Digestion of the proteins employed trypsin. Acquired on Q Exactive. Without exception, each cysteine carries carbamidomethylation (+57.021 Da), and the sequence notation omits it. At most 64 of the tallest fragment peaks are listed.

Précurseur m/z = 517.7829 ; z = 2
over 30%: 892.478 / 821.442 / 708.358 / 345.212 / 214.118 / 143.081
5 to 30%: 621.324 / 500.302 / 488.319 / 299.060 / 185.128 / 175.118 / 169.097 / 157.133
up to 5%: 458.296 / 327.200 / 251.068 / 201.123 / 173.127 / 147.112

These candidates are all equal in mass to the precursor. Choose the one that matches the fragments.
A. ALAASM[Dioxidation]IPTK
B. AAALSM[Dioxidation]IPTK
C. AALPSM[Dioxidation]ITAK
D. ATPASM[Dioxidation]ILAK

Pick B, AAALSM[Dioxidation]IPTK. Matches among the b and y ions: 7 for A, 10 for B, 3 for C and 1 for D.

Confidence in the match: good, 90%
Peak assignments: 708.358 -> y6+, 345.212 -> y3+, 143.081 -> b2+, 214.118 -> b3+, 892.478 -> y8+, 821.442 -> y7+, 157.133 -> internal AL-CO, 185.128 -> internal AL, 621.324 -> y5+, 251.068 -> internal SM[Dioxidation], 201.123 -> internal LS, 147.112 -> y1+, 458.296 -> y4+, 173.127 -> internal LS-CO, 327.200 -> b4+